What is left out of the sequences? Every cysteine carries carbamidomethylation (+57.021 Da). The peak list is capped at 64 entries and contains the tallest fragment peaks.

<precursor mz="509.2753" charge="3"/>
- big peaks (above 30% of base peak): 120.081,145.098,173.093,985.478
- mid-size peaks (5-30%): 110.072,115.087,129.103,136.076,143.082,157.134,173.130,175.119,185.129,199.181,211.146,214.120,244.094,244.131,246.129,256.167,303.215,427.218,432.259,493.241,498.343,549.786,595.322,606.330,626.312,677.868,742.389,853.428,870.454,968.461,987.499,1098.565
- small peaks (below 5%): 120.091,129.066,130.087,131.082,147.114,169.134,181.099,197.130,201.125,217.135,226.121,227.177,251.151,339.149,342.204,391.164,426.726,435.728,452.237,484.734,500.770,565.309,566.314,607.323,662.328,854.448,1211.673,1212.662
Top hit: TAAALLDQFYEKR
Est. probability: 0.99
Mods: none | Calculated monoisotopic mass: 1524.7936 Da | Error: +6.8 ppm | Explained intensity: 80% | Source protein: Sushi repeat-containing protein SRPX (SRPX, P78539) | Protein positions: 328-340 | Order taken from the database: T1-A2
Peak identities: 115.087 -> internal-AA-CO, 120.081 -> immonium F, 136.076 -> immonium Y, 143.082 -> internal-AA, 145.098 -> a2, 157.134 -> internal-AL-CO, 173.093 -> b2, 175.119 -> y1, 185.129 -> internal-AL, 199.181 -> internal-LL-CO, 214.120 -> internal-AAA, 226.121 -> b3-H2O, 227.177 -> internal-LL, 244.094 -> internal-DQ, 244.131 -> b3, 256.167 -> internal-AAL, 303.215 -> y2, 342.204 -> internal-LLD, 391.164 -> internal-DQF, 426.726 -> y6-H2O(2+), 427.218 -> y6-NH3(2+), 432.259 -> y3, 435.728 -> y6(2+), 484.734 -> y7-NH3(2+), 493.241 -> y7(2+), 549.786 -> y8(2+), 595.322 -> y4, 606.330 -> y9(2+), 742.389 -> y5, 853.428 -> y6-NH3, 870.454 -> y6, 968.461 -> y7-NH3, 985.478 -> y7, 1098.565 -> y8

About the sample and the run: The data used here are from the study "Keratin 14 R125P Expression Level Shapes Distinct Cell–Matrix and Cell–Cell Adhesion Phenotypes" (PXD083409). The sample was taken from Homo sapiens. Cleaved with trypsin. Measurements were performed with Q Exactive HF as the instrument.